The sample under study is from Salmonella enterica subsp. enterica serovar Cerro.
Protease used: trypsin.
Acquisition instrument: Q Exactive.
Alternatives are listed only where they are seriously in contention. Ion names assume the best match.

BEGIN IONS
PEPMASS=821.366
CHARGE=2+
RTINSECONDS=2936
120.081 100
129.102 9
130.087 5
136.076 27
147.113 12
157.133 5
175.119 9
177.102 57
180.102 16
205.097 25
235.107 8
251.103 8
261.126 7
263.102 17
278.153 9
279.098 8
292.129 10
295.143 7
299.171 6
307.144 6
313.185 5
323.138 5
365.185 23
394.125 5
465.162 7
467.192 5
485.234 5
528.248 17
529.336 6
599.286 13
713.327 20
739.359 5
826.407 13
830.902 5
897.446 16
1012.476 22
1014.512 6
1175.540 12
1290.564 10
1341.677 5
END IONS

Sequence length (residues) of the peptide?
Length: 14 residues.

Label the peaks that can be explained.
147.113: y1 | 278.153: y2 | 365.185: y3 | 528.248: y4 | 599.286: y5 | 713.327: y6 | 826.407: y7 | 897.446: y8 | 1012.476: y9 | 1175.540: y10 | 1290.564: y11 | 205.097: b2 | 467.192: b4 | 129.102: y1-18 | 130.087: y1-17 | 261.126: y2-17 | 177.102: a2 | 235.107: internal-AY | 251.103: internal-YS | 263.102: internal-FD | 279.098: internal-DY | 295.143: internal-FF | 299.171: internal-ALN | 394.125: internal-DYD | 465.162: internal-DYDA | 120.081: Imm-F | 136.076: Imm-Y

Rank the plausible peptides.
GFFDYDALNAYSMK (0.99)

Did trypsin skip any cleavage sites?
No.

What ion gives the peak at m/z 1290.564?
Ion y11 is the peak at m/z 1290.564: the last 11 residues (DYDALNAYSMK), charge 1+.

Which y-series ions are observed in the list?
y1, y2, y3, y4, y5, y6, y7, y8, y9, y10 and y11.